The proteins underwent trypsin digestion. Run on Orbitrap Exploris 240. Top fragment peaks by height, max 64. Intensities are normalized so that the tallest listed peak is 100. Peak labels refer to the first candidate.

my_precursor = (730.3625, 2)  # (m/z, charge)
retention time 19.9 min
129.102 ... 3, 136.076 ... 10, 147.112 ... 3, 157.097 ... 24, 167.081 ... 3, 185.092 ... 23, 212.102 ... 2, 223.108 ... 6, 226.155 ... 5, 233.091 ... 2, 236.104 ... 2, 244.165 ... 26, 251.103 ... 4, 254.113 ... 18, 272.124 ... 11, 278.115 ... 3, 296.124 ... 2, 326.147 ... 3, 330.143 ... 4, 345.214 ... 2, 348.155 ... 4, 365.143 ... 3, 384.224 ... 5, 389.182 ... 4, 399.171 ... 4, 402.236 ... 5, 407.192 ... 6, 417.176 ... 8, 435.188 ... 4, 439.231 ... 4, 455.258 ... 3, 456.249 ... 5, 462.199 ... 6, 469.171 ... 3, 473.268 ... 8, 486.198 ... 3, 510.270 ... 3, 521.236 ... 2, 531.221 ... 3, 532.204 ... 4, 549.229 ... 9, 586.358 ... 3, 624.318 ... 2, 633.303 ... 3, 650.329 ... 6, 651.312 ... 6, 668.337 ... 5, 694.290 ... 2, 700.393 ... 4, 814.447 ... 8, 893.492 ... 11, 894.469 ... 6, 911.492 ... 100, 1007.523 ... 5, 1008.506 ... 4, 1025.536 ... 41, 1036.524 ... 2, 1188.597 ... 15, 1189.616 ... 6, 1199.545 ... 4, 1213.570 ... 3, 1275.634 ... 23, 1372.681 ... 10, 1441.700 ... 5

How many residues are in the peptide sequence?
The peptide has 14 residues.

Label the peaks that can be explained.
y9	911.492
y10	1025.536
y2	244.165
a2	157.097
b2	185.092
y12	1275.634
b3-H2O	254.113
y11	1188.597
b3	272.124
y9-H2O	893.492
y13	1372.681
Y immonium	136.076
b5	549.229
y5	473.268
y8	814.447
b4-H2O	417.176
int PSYN	462.199
a4	407.192
int SY-CO	223.108
y9-NH3	894.469
y4-H2O	384.224
y10-H2O	1007.523
y9++	456.249
y4	402.236
y2-H2O	226.155
y10-NH3	1008.506
b4	435.188
int PSY	348.155
int SY	251.103
int PNNL	439.231
y7	700.393
int PSY-H2O	330.143
b12-NH3	1199.545
b5-NH3	532.204
y1	147.112
int NPN	326.147
int PNNLA	510.270
b2-H2O	167.081
y1-H2O	129.102
y6	586.358
b5-H2O	531.221
int YN	278.115
y5-H2O	455.258
int SYN	365.143
a5	521.236
int NP	212.102
y3	345.214
int SY-H2O	233.091

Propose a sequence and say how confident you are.
SPSYNPNNLAGTPK
Estimated confidence: very high, 99%
Could also be: none found

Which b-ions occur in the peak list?
b2, b3, b4 and b5.

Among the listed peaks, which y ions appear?
y1, y2, y3, y4, y5, y6, y7, y8, y9, y10, y11, y12 and y13.